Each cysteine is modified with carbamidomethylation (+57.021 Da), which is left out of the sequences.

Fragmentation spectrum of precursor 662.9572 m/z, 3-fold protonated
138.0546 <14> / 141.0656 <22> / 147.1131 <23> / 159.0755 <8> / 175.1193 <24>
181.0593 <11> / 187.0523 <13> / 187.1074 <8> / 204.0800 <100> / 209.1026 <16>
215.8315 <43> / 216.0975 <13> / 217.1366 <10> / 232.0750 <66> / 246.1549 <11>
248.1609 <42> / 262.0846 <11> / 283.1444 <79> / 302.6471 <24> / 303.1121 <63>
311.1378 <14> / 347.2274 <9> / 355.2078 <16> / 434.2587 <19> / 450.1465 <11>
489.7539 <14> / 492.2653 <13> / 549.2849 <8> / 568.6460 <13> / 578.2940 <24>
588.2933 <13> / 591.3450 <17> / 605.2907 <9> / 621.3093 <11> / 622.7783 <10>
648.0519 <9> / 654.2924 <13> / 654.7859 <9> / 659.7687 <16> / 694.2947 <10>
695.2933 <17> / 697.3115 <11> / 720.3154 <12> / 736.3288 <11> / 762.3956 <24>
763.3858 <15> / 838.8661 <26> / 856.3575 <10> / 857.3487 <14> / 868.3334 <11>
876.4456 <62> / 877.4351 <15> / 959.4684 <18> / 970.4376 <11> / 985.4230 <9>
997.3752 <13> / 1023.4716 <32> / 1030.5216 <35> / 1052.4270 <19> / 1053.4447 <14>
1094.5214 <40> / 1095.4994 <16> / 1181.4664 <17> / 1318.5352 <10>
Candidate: FYTSVAHESNDDEHHAK
Match probability: 99%
Mods: none
Formula: C85H119N25O31
Precursor error: -0.3 ppm
Matched intensity: 22%
Bond coverage: 10 of 16
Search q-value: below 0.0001
Protein's organism: Echinococcus multilocularis
Precursor neutral mass: 1985.850 Da
Residues the ladder does not order: F1-Y2, T3-V5, S9-D11, H15-A16
Peak identities: 147.1131 (y1+); 283.1444 (a2+); 302.6471 (y5-NH3++); 311.1378 (b2+); 355.2078 (y3+); 492.2653 (y4+); 621.3093 (y5+); 659.7687 (y11++); 695.2933 (y12++); 736.3288 (y6+); 838.8661 (y15++); 1052.4270 (y9+); 1181.4664 (y10+); 1318.5352 (y11+)
Further peaks fit a co-eluting peptide: CAAM(+15.99)NVNDSVTK/2 at m/z 663.29, with 232.0750 (b2+); 248.1609 (y2+); 303.1121 (b3+); 347.2274 (y3+); 434.2587 (y4+); 450.1465 (b4+); 549.2849 (y5+); 762.3956 (y7+); 1023.4716 (y9+)

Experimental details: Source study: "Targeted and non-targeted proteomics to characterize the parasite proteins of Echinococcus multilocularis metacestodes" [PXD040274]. The material is from Echinococcus multilocularis. Sample conditions: material: metacestode vesicle tissue; method: nanoLC C18, Q Exactive, data-dependent label-free. For digestion, trypsin was used. Fragmentation type: HCD.